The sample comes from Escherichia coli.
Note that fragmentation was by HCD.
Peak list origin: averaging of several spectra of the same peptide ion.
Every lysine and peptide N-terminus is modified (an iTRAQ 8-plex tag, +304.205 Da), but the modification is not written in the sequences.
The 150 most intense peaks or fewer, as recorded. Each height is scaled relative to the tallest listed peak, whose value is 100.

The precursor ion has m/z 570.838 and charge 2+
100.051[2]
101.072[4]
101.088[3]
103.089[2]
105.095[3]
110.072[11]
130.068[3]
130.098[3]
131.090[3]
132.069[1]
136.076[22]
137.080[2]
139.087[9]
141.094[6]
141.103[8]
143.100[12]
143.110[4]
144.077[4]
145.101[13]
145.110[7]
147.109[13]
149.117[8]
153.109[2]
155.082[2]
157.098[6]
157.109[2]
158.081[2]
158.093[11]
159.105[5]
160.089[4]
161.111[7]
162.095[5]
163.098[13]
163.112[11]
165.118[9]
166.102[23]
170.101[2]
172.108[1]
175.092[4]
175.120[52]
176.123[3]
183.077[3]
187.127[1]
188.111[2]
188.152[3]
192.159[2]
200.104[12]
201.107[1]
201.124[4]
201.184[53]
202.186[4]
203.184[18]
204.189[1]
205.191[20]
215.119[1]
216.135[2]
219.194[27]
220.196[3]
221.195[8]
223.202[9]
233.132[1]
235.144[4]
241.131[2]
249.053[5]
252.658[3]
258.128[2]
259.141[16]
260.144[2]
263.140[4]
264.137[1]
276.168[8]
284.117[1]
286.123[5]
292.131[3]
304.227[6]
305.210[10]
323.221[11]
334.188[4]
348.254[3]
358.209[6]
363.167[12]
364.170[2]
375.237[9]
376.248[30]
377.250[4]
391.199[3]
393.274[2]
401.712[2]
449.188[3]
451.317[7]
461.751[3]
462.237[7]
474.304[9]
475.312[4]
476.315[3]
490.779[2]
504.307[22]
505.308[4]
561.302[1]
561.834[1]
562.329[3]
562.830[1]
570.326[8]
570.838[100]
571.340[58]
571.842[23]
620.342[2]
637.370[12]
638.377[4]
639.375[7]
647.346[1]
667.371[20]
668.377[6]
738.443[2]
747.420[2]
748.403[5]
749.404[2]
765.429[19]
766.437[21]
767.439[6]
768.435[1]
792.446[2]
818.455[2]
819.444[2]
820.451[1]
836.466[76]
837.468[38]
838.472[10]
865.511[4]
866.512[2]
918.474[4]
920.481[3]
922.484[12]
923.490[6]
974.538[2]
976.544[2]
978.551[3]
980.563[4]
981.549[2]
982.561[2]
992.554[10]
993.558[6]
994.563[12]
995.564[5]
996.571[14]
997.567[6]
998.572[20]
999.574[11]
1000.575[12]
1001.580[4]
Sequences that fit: {"AQYVVTR": "confident"}
PTMs: only the fixed ones
Formula: C44[13C]7H85N14[15N]O14
Share of listed intensity explained: 40%
Bonds covered: 6 of 6
Protein: RNA polymerase sigma factor RpoD (rpoD, P00579)
Protein positions: 226-232
Organism: Escherichia coli
Order taken from the database: none
Peak annotations: imm(Q) 101.072; imm(Y) 136.076; imm(Y) M+1 137.080; y1-H2O 157.109; y1-NH3 158.093; y1 175.120; y1 M+1 176.123; y2-NH3 259.141; y2-NH3 M+1 260.144; y2 276.168; tag ion 305.210; a1 348.254; y3-NH3 358.209; y3 375.237; b1 376.248; b1 M+1 377.250; internal-QYV 391.199; y4 474.304; y4 M+1 475.312; b2 504.307; b2 M+1 505.308; parent-H2O^2 561.834; parent-NH3^2 562.329; parent-NH3^2 M+1 562.830; parent^2 570.838; parent^2 M+1 571.340; parent^2 M+2 571.842; y5-NH3 620.342; y5 637.370; y5 M+1 638.377; a3 639.375; b3 667.371; b3 M+1 668.377; a4 738.443; y6-H2O 747.420; y6 765.429; b4 766.437; b4 M+1 767.439; b4 M+2 768.435; b5 865.511; b5 M+1 866.512